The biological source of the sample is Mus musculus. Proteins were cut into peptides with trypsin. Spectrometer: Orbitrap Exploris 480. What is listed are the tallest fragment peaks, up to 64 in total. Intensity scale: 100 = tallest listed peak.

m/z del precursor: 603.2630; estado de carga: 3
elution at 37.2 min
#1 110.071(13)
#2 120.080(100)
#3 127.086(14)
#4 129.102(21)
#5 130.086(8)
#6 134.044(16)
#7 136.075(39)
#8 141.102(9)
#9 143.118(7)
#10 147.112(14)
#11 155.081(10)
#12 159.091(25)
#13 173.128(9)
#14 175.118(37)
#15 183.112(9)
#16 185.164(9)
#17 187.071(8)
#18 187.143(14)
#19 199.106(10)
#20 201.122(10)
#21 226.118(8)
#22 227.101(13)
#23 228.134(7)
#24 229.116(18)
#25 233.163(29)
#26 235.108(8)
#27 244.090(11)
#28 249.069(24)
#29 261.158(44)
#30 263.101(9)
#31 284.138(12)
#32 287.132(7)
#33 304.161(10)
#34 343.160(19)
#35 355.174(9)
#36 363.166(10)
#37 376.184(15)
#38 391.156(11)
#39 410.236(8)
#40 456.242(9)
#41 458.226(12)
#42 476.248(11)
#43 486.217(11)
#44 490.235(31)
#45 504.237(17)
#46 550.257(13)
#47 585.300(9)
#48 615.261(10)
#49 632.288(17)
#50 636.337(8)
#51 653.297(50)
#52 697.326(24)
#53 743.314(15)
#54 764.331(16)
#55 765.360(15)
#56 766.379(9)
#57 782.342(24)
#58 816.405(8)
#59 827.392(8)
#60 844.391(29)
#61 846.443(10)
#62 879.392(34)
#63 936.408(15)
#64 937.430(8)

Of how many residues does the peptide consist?
It has 14 residues.

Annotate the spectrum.
175.12	y1 +R
304.16	y2 +E
490.24	y3 +W
653.30	y4 +Y
782.34	y5 +E
879.39	y6 +P
936.41	y7 +G
355.17	b3 +APW
486.22	b4 +M
615.26	b5 +E
743.31	b6 +Q
287.13	y2-NH3
764.33	y5-H2O
141.10	a2
136.08	immonium Y
159.09	immonium W

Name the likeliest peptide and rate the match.
APWMEQEGPEYWER 99%

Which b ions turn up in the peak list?
b3, b4, b5 and b6.

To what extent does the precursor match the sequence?
A theoretical m/z of 603.2630 puts the error at 0.0 ppm.

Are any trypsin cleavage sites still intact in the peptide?
The peptide contains none.